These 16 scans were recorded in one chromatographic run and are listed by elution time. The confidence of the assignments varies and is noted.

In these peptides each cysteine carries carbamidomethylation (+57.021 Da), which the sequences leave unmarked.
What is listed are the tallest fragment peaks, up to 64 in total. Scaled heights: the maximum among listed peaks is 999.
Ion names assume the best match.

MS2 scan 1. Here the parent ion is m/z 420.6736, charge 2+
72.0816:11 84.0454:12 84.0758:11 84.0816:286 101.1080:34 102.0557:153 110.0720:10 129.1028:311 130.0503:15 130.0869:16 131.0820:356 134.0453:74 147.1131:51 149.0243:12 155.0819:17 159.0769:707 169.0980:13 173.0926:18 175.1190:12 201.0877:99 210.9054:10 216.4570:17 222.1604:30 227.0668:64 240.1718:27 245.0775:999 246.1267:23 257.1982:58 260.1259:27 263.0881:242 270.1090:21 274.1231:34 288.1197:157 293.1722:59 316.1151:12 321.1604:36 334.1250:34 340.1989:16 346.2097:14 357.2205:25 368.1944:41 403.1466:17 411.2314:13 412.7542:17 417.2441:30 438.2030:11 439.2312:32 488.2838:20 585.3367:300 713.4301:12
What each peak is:
147.1131,y1 +K
438.2030,y4 +GSM[+15.9949]
201.0877,b2 +EA
288.1197,b3 +S
403.1466,b4 +D
129.1028,y1-H2O
130.0869,y1-NH3
270.1090,b3-H2O
102.0557,a1
173.0926,a2
260.1259,a3
84.0454,immonium E-H2O
84.0816,immonium K-NH3
101.1080,immonium K
Proposed sequence: EASDGSM[+15.9949]K, probability 0.55 / other, probability 0.45
Likely interfering peptide: KKPAAGAAK (2+), giving b2 257.1982, y4 346.2097, y5 417.2441, y6 488.2838, y7 585.3367, y8 713.4301

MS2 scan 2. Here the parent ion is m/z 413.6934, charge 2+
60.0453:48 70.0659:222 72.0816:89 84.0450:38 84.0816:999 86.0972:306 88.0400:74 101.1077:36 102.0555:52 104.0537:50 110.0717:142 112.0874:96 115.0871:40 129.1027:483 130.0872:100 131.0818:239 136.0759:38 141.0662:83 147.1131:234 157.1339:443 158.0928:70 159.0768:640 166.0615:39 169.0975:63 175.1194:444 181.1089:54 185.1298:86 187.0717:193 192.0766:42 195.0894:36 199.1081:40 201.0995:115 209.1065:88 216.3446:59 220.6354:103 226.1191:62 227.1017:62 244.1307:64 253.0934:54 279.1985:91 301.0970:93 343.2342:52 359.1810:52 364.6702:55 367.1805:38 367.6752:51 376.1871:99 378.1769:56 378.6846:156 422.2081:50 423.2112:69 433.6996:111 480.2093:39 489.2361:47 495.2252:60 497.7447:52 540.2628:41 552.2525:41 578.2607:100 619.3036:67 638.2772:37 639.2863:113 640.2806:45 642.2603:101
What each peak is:
147.1131,y1 +K
495.2252,y4 +CST
642.2603,y5 +M[+15.9949]
378.1769,y6^2 +I
185.1298,b2 +AI
129.1027,y1-H2O
130.0872,y1-NH3
578.2607,y5-CH4SO
157.1339,a2
60.0453,immonium S
84.0816,immonium K-NH3
86.0972,immonium L/I
101.1077,immonium K
104.0537,immonium M
Proposed sequence: AIM[+15.9949]CSTK, probability 0.70 / other, probability 0.30

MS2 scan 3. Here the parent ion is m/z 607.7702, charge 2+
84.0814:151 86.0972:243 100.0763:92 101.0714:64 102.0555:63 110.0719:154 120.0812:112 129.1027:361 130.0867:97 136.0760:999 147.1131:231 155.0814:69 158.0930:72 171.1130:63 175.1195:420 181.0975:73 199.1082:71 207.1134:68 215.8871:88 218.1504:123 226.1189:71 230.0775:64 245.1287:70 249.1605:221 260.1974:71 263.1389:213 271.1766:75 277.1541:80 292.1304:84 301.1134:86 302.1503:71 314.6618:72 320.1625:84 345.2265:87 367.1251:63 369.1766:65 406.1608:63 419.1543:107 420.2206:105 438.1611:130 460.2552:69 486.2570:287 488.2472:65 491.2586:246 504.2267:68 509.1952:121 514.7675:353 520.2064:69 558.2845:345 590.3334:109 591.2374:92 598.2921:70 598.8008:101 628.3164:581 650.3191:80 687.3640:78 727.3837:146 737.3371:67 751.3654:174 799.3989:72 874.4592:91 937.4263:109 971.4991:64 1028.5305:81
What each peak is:
147.1131,y1 +K
218.1504,y2 +A
650.3191,y6
751.3654,y7 +T
129.1027,y1-H2O
130.0867,y1-NH3
687.3640,y7-CH4SO
84.0814,immonium K-NH3
101.0714,immonium Q
136.0760,immonium Y
Proposed sequence: GDYQTAM[+15.9949]DVAK, probability 0.70 / other, probability 0.30
Likely interfering peptide: VSGPFVHAASSR (2+), giving y1 175.1195, y4 420.2206, b5 488.2472, y5 491.2586, y6 628.3164, y7 727.3837, y9 971.4991, y10 1028.5305

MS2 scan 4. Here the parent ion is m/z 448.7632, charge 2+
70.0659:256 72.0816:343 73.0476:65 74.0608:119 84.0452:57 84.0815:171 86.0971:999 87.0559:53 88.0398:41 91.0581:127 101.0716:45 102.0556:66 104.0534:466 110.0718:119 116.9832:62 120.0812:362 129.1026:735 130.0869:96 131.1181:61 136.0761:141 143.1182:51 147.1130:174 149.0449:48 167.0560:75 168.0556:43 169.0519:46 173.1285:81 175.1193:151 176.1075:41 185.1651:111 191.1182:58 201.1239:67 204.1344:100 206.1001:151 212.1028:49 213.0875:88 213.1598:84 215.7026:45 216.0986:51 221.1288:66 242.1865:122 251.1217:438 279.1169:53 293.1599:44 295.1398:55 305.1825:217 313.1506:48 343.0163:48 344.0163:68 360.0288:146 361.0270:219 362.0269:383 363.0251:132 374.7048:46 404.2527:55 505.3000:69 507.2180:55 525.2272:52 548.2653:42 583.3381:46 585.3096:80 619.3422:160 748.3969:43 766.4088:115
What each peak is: none
Proposed sequence: unidentified

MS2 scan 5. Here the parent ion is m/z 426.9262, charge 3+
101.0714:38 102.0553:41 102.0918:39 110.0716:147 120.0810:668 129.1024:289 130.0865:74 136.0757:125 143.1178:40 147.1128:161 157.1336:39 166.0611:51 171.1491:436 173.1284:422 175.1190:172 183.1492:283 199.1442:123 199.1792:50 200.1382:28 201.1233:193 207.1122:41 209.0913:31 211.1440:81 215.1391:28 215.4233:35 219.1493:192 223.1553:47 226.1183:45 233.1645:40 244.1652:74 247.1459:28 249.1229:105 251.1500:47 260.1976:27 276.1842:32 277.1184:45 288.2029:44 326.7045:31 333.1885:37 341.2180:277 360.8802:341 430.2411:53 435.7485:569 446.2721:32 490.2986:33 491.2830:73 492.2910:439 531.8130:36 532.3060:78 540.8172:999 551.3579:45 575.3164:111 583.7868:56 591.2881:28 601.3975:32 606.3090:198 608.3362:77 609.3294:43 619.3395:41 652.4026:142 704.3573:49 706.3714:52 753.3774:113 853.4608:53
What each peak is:
175.1190,y1 +R
333.1885,y3 +SA
430.2411,y4 +P
435.7485,y8^2
492.2910,y9^2 +I
540.8172,y10^2 +P
360.8802,y10^3
199.1442,b2 +VV
207.1122,y4-NH3^2
853.4608,y8-NH3
531.8130,y10-H2O^2
532.3060,y10-NH3^2
171.1491,a2
101.0714,immonium Q
Proposed sequence: VVPIGQVRPSAR, probability 0.95
Modifications: none; Elemental formula: C56H99N19O15; Bonds covered: 6 of 11; Protein match: Uncharacterized protein (Esi_0046_0088, D7G1X6); Position in protein: 77-88; Order taken from the database: G5-R8, S10-A11

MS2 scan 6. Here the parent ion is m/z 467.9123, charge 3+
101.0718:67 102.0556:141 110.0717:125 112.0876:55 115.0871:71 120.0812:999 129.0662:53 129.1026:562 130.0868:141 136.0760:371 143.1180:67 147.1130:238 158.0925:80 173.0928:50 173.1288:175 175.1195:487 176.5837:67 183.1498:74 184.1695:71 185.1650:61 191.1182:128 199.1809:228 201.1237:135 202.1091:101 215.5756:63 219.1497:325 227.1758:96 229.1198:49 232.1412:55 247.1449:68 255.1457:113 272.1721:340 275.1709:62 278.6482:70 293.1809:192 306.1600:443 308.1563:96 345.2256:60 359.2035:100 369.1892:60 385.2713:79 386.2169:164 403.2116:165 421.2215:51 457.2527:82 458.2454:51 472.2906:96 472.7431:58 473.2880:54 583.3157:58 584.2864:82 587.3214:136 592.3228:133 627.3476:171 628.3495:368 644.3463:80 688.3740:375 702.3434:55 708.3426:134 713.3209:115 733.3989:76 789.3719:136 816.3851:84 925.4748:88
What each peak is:
175.1195,y1 +R
272.1721,y2 +P
359.2035,y3 +S
472.2906,y4 +L
587.3214,y5 +D
702.3434,y6 +D
789.3719,y7 +S
403.2116,b3 +VRM[+15.9949]
202.1091,b3^2
158.0925,y1-NH3
255.1457,y2-NH3
112.0876,immonium R-NH3
Proposed sequence: VRM[+15.9949]PISDDLSPR, probability 0.95
Modifications: oxidation on M3; Elemental formula: C58H100N18O20S; Bonds covered: 8 of 11; Protein match: RmlD-like substrate binding domain-containing protein (Esi_0004_0212, D8LMH5); Position in protein: 156-167; Order taken from the database: V1-M3, P4-I5
Likely interfering peptide: YRTYEVLKEETANPR (4+), giving y3 386.2169, b3 421.2215, y4 457.2527, b4 584.2864, y7 816.3851, b7 925.4748

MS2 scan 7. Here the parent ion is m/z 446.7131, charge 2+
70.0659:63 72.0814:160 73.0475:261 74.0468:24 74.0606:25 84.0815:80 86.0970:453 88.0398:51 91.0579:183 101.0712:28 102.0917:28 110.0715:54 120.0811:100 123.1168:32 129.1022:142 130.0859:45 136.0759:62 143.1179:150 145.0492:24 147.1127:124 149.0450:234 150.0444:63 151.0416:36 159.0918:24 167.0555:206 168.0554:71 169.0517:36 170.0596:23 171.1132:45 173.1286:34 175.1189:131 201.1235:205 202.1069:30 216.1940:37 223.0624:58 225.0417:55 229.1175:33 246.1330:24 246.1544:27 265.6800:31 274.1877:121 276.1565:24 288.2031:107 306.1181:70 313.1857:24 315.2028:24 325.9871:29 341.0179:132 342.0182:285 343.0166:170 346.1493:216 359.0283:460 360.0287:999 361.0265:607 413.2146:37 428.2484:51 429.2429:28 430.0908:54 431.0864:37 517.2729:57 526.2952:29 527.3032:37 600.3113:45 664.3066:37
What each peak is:
175.1189,y1 +R
288.2031,y2 +L
517.2729,y4 +ND
664.3066,y5 +M[+15.9949]
229.1175,b2 +DL
600.3113,y5-CH4SO
88.0398,a1
201.1235,a2
86.0970,immonium L/I
Proposed sequence: DLM[+15.9949]NDLR, probability 0.40 / other, probability 0.60

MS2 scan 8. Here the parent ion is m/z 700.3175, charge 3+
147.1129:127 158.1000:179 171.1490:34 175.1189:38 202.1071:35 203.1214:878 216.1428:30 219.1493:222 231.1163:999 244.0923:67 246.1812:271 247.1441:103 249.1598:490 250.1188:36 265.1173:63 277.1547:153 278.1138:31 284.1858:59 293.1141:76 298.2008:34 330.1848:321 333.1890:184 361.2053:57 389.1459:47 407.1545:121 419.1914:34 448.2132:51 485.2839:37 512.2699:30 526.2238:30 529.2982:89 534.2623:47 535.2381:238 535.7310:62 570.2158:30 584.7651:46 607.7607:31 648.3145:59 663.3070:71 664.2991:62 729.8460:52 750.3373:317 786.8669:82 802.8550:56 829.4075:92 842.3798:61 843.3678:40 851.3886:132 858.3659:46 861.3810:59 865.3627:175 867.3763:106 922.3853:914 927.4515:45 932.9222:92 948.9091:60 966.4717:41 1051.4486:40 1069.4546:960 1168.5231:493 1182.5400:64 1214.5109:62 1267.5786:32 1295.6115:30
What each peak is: none
Proposed sequence: no peptide assigned
A peptide near this m/z would explain some peaks: MVVFGDSQSDTGR (2+), giving y1 175.1189, b2 231.1163, b3 330.1848, y3 333.1890, y4 448.2132, y6 663.3070, y7 750.3373, y8 865.3627, y9 922.3853, y10 1069.4546, y11 1168.5231

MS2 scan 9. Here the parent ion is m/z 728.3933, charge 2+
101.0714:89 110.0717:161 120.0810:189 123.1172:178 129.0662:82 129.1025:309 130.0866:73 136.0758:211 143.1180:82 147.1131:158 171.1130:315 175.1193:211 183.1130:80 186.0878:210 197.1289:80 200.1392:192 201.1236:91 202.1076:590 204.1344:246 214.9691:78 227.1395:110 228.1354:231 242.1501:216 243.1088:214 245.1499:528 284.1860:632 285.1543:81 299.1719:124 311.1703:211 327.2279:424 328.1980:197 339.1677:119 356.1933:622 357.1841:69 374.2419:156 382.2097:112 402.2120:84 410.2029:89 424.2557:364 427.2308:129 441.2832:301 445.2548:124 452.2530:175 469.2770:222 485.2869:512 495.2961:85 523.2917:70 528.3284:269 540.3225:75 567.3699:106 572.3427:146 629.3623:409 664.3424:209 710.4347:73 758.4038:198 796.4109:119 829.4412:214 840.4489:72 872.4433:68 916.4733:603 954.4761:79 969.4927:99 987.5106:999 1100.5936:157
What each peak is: none
Proposed sequence: no reliable match

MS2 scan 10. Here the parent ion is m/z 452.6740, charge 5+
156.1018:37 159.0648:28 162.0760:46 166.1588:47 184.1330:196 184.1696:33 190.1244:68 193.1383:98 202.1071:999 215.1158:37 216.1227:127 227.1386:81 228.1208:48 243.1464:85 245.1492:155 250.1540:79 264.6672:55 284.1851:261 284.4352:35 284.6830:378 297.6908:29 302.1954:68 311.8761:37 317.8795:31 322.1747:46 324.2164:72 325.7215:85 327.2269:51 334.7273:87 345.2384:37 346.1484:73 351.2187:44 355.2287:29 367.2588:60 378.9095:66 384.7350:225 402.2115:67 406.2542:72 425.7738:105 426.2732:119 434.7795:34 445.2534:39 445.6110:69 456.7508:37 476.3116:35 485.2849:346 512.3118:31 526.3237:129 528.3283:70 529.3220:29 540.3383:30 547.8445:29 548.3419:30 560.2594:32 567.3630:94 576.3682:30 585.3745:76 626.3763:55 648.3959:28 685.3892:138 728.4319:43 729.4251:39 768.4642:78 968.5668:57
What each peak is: none
Proposed sequence: unknown

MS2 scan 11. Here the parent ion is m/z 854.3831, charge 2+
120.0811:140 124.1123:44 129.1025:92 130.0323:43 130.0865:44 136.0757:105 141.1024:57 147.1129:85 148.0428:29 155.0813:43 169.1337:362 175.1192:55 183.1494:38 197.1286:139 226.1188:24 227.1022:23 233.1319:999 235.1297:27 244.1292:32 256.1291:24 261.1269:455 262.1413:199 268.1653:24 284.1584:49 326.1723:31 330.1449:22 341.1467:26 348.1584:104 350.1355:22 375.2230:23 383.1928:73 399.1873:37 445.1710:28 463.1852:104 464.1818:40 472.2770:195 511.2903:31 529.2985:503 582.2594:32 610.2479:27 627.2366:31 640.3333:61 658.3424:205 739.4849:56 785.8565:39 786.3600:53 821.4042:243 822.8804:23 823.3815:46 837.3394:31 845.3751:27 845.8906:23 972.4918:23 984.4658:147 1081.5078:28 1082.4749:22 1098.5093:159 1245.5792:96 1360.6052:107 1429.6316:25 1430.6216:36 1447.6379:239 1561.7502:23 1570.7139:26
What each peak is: none
Proposed sequence: no reliable match

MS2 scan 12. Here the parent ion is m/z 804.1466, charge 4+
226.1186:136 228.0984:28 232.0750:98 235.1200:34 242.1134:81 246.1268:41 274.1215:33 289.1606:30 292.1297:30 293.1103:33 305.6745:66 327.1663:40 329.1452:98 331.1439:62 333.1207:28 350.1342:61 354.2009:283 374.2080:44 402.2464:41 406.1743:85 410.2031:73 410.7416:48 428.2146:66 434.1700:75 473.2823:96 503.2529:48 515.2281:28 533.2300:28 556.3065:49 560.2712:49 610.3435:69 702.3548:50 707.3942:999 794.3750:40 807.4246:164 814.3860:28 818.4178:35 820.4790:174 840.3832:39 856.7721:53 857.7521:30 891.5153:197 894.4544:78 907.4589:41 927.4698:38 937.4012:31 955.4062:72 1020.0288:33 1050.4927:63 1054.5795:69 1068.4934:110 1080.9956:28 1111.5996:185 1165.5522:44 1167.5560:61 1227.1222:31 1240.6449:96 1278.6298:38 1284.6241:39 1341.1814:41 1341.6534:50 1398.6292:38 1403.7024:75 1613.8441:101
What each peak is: none
Proposed sequence: no confident match

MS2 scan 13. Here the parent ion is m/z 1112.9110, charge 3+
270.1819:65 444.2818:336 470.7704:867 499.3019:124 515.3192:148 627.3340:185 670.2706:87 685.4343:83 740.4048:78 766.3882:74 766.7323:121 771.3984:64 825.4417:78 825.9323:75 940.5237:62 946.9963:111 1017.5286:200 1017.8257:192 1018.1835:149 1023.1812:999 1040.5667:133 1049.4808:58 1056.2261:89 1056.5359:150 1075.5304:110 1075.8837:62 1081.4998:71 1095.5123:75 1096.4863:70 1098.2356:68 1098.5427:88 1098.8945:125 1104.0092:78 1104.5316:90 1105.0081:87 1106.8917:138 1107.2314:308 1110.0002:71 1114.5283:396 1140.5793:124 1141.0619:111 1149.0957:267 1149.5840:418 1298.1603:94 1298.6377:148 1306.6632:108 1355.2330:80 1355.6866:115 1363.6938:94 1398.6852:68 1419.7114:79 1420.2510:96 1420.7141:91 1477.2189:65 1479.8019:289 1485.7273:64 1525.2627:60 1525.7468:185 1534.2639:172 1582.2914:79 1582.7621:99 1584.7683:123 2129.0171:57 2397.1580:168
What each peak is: none
Proposed sequence: no confident match

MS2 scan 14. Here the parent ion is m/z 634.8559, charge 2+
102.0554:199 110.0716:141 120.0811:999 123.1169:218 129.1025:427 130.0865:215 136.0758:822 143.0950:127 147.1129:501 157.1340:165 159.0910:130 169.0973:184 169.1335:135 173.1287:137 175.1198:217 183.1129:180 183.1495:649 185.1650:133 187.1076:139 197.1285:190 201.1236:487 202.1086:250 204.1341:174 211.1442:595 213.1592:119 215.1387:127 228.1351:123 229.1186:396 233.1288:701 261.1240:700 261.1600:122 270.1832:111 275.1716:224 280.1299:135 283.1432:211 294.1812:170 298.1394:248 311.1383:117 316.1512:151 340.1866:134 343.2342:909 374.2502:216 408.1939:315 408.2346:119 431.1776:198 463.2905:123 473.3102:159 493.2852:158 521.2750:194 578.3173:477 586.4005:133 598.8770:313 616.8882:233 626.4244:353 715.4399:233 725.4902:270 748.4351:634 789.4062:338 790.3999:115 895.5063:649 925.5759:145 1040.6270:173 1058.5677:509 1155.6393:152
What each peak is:
147.1129,y1 +K
294.1812,y2 +F
748.4351,y7
895.5063,y8 +F
1058.5677,y9 +Y
578.3173,y10^2 +P
211.1442,b2 +LP
521.2750,b4 +YF
129.1025,y1-H2O
130.0865,y1-NH3
183.1495,a2
493.2852,a4
228.1351,internal IGG
408.1939,internal PYF
120.0811,immonium F
136.0758,immonium Y
Proposed sequence: LPYFIGGINFK, probability 0.95
Modifications: none; Elemental formula: C64H93N13O14; Bonds covered: 6 of 10; Protein match: Monooxygenase domain-containing protein (Esi_0350_0023, D7FZ04); Position in protein: 219-229; Order taken from the database: I5-N9
Likely interfering peptide: LDSDLVGLIPVK (2+), giving b2 229.1186, b3 316.1512, y3 343.2342, b4 431.1776, y6 626.4244, y7 725.4902

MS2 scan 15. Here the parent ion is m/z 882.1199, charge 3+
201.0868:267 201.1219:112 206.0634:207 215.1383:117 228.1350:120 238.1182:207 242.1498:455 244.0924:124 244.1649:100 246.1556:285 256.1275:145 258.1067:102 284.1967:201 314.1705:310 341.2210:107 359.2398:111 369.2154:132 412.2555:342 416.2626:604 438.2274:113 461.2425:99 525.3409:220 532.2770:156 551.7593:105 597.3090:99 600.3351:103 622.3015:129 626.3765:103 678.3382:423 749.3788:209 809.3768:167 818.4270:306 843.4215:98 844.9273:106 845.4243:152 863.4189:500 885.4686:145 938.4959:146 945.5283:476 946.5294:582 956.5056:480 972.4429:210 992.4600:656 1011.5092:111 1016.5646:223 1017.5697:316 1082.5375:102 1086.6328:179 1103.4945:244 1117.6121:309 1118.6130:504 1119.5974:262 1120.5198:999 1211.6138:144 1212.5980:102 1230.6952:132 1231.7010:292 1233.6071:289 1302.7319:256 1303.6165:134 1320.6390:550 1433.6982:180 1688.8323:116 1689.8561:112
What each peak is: none
Proposed sequence: no peptide assigned
A peptide near this m/z would explain some peaks: AELFALTAPLITTSEGK (2+), giving b2 201.0868, b3 314.1705, b4 461.2425, b5 532.2770, y6 622.3015, y9 945.5283, y10 1016.5646, y11 1117.6121, y12 1230.6952

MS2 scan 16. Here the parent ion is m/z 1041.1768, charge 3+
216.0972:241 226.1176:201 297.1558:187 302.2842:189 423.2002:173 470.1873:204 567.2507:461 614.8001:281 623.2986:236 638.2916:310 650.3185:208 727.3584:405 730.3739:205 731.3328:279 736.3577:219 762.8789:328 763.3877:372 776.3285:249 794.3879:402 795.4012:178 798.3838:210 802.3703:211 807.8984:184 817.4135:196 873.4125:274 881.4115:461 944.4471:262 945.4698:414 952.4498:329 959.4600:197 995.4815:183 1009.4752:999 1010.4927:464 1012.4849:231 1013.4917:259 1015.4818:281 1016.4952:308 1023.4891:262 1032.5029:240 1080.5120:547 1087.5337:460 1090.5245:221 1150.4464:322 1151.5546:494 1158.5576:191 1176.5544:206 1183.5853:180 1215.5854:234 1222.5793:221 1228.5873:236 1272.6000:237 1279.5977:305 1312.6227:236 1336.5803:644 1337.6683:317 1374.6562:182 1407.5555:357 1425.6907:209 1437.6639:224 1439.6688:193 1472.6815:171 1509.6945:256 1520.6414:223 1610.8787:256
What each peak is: none
Proposed sequence: no peptide assigned

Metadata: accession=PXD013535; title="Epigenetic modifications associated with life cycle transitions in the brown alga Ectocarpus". The sample originates from Ectocarpus siliculosus. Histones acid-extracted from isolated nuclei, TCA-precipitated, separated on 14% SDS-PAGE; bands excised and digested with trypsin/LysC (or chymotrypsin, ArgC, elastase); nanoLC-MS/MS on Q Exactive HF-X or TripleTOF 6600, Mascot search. Experimental condition: strain: Ec32; material: histones from isolated nuclei; extract: acid-extracted histones, SDS-PAGE gel band, protease digest. Digestion of the proteins employed trypsin. Measured on Q Exactive HF-X (HCD).